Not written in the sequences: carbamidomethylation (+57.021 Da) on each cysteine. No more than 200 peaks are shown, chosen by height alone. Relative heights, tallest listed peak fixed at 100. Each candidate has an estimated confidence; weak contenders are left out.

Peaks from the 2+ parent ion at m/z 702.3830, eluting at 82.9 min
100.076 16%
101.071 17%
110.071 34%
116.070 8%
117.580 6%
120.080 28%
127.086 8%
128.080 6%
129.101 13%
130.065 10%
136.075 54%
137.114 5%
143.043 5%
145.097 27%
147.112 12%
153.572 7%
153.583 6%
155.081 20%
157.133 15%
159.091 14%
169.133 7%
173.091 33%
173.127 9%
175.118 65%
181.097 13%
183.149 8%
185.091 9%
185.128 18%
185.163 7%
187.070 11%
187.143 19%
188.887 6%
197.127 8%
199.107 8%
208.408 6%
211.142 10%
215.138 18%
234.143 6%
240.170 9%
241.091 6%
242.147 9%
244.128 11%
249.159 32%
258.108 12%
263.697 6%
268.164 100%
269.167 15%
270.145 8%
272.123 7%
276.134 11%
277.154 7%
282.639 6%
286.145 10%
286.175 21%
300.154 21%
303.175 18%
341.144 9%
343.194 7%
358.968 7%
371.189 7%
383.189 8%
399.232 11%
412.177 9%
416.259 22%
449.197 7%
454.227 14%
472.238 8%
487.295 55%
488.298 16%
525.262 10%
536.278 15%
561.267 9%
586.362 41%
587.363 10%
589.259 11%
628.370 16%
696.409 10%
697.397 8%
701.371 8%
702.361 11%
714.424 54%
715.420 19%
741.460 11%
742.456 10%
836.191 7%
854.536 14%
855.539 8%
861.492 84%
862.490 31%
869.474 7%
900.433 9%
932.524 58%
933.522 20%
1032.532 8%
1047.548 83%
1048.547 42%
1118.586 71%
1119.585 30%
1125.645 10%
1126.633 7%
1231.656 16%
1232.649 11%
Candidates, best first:
#1 ATLADAFQVALQR 99%
Mods: none
Elemental formula: C62H102N18O19
Calculated mass: 1402.7569 Da
Mass error: -3.9 ppm
Bonds covered: 11 of 12
Organism: Nitrospira moscoviensis
Assignments:
b3-H2O 268.164
y7 861.492
y9 1047.548
y10 1118.586
y1 175.118
y8 932.524
y4 487.295
y6 714.424
y9 iso1 1048.547
y5 586.362
b2 173.091
y7 iso1 862.490
y10 iso1 1119.585
imm. F 120.080
a2 145.097
y3 416.259
internal LAD 300.154
b3 286.175
y8 iso1 933.522
b2-H2O 155.081
internal TL-CO 187.143
internal TL 215.138
y2 303.175
internal LA 185.128
imm. Q 101.071
y4 iso1 488.298
internal LA-CO 157.133
b3-H2O iso1 269.167
b5-H2O 454.227
internal ADA 258.108
y3-NH3 399.232
internal FQ 276.134
internal AD 187.070
y2-NH3 286.145
y5 iso1 587.363
b6-H2O 525.262
b9-NH3 900.433
internal LQ 242.147
internal TL-H2O 197.127
b5 472.238
y6-NH3 697.397
internal LADA 371.189

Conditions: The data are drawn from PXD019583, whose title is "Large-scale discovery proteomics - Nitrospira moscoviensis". Sampled organism(s): Nitrospira moscoviensis. Recorded for this sample: run type: fraction series; strain: M-1; genome: NZ_CP011801.1; material: cells; medium: NOB mineral salts medium with nitrite; setting: membrane bioreactor, steady state; extract: soluble protein fraction, high pH reversed-phase fractionated; fraction: high pH fraction 8. The proteins were cleaved with trypsin. Data acquired on Q Exactive.